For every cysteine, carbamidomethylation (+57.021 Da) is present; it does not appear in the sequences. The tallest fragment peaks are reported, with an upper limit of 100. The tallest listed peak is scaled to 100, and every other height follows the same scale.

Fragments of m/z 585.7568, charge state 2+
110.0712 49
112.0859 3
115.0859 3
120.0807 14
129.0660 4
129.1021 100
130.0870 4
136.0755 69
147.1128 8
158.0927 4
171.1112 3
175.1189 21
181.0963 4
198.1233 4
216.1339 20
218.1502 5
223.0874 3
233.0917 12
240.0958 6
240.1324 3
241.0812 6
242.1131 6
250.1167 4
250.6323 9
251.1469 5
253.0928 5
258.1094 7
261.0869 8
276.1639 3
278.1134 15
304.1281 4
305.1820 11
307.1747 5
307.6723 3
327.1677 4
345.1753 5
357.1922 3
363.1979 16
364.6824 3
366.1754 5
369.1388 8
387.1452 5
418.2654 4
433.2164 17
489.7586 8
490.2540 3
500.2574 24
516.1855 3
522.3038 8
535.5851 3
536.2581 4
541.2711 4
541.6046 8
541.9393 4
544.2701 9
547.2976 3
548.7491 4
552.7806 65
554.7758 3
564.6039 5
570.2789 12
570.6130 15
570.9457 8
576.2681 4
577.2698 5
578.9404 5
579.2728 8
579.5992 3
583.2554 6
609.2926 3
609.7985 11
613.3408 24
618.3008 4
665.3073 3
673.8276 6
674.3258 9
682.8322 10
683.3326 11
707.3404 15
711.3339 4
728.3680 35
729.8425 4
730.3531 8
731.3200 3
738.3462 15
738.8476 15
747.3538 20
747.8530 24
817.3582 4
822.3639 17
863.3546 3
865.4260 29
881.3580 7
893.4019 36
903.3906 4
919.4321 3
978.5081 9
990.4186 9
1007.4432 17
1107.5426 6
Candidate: YNADCELSAK
Certainty: 99%
Other possibilities: none close
Modified residues: only the fixed ones | Formula: C48H75N13O19S | Explained intensity: 30% | Protein: Metaxin (Mtx3, D3YTP3) | Taxon: Mus musculus | Precursor neutral mass: 1169.499 Da
Peaks accounted for:
  147.1128 y1
  218.1502 y2
  305.1820 y3
  418.2654 y4
  707.3404 y6
  822.3639 y7
  893.4019 y8
  1007.4432 y9
  278.1134 b2
  129.1021 y1-H2O
  130.0870 y1-NH3
  990.4186 y9-NH3
  261.0869 b2-NH3
  250.1167 a2
  136.0755 imm. Y

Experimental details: Organisms in this study: Homo sapiens and Mus musculus. Experimental condition: strain: C57BL/6; material: cerebellum; genotype: wild type; extract: whole tissue lysate (8 M urea); method: Orbitrap Exploris 480. Cleavage enzyme: trypsin. Which fragmentation method? HCD.